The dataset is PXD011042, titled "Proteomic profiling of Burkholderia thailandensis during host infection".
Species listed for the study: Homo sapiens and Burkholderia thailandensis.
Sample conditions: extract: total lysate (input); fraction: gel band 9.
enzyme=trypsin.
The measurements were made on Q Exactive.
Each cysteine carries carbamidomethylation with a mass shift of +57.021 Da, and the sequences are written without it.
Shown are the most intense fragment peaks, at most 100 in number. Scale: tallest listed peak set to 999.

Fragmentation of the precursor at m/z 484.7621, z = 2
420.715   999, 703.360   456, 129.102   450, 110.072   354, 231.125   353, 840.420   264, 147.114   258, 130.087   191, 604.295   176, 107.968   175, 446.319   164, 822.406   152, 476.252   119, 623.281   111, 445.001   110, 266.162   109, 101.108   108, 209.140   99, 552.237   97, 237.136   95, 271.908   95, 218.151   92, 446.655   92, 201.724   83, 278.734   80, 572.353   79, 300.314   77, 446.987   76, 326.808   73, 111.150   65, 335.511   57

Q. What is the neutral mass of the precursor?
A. Subtract 1.00728 from the m/z and multiply the result by 2: 967.510 Da.

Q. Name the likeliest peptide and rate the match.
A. KHVDEAAAK
ID confidence: firm, 99%

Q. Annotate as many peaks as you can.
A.
ion	m/z
a(1)	101.108
H immonium	110.072
y(1)-H2O	129.102
y(1)-NH3	130.087
y(1)	147.114
int HV-CO	209.140
y(2)	218.151
int HV	237.136
b(2)	266.162
y(8)²⁺	420.715
prec-NH3²⁺	476.252
y(6)	604.295
y(7)	703.360
b(8)	822.406
y(8)	840.420